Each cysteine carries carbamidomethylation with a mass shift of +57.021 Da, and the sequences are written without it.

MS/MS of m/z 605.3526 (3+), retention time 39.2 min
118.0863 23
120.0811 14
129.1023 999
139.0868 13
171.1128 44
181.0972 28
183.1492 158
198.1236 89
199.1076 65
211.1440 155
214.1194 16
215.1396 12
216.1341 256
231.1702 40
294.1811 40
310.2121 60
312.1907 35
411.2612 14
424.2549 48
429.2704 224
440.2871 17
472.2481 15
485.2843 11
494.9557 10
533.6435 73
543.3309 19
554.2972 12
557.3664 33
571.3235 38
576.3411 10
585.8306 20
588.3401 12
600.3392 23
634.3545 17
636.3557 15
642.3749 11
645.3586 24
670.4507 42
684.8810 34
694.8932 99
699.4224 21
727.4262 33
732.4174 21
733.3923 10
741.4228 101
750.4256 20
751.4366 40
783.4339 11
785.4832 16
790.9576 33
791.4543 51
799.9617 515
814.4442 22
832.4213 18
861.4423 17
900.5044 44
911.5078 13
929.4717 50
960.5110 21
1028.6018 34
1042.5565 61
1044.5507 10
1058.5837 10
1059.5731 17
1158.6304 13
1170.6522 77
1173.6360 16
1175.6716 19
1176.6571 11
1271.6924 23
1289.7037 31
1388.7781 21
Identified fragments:
118.0863  y1
231.1702  y2
429.2704  y4
557.3664  y5
670.4507  y6
785.4832  y7
900.5044  y8
1028.6018  y9
1175.6716  y10
588.3401  y10(2+)
1289.7037  y11
645.3586  y11(2+)
1388.7781  y12
694.8932  y12(2+)
751.4366  y13(2+)
799.9617  y14(2+)
533.6435  y14(3+)
576.3411  y15(3+)
216.1341  b2
411.2612  y4-H2O
1271.6924  y11-H2O
636.3557  y11-H2O(2+)
790.9576  y14-H2O(2+)
791.4543  y14-NH3(2+)
198.1236  b2-H2O
199.1076  b2-NH3
684.8810  b12-NH3(2+)
783.4339  b14-H2O(2+)
183.1492  int PI-CO
211.1440  int PI
214.1194  int VN
215.1396  int TL
294.1811  int PTL-H2O
310.2121  int PIV
312.1907  int PTL
424.2549  int PIVN
440.2871  int LKPT
571.3235  int PIVNF
699.4224  int PIVNFK
120.0811  imm F
Peptide matches:
  SKPIVNFKDDLKPTLV [firm]
PTMs: none
Molecular formula: C84H140N20O24
Bond coverage: 14 of 15
Measured neutral mass: 1813.036 Da
Order not shown by the fragments: P13-T14

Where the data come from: Conditions of this sample: run type: standard. The method of fragmentation was HCD. Source: synthetic peptides.